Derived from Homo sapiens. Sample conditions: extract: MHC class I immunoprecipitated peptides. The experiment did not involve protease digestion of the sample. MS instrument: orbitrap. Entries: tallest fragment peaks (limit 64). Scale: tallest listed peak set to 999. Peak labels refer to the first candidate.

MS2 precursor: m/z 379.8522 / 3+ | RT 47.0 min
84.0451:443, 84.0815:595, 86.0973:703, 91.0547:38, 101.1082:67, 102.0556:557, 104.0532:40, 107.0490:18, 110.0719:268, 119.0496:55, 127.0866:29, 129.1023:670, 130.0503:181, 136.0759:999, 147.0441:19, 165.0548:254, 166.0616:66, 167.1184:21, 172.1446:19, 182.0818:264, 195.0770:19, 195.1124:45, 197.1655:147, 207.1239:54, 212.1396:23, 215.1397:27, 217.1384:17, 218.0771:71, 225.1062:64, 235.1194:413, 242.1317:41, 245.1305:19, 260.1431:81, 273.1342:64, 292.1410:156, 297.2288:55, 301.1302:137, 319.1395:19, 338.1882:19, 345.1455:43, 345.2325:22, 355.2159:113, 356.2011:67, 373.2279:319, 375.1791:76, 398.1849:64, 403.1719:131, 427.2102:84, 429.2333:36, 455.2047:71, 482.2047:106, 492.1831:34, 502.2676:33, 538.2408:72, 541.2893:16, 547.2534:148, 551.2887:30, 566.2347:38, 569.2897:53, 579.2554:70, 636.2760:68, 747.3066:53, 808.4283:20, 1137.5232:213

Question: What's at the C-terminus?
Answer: Y (tyrosine).

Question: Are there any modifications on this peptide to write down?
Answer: No reportable modification.

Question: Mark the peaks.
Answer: 182.0818 is y1 +Y, 345.1455 is y2 +Y, 482.2047 is y3 +H, 579.2554 is y4 +P, 636.2760 is y5 +G, 260.1431 is b2 +KM, 373.2279 is b3 +L, 502.2676 is b4 +E, 747.3066 is y6-H2O, 242.1317 is b2-H2O, 355.2159 is b3-H2O, 356.2011 is b3-NH3, 101.1082 is a1, 345.2325 is a3, 292.1410 is GPH internal, 398.1849 is PHY internal, 455.2047 is GPHY internal, 84.0451 is imm(E-H2O), 84.0815 is imm(K-NH3), 86.0973 is imm(L/I), 102.0556 is imm(E), 104.0532 is imm(M), 110.0719 is imm(H), 136.0759 is imm(Y)

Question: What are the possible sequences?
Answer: KMLEGPHYY
Est. probability: 0.99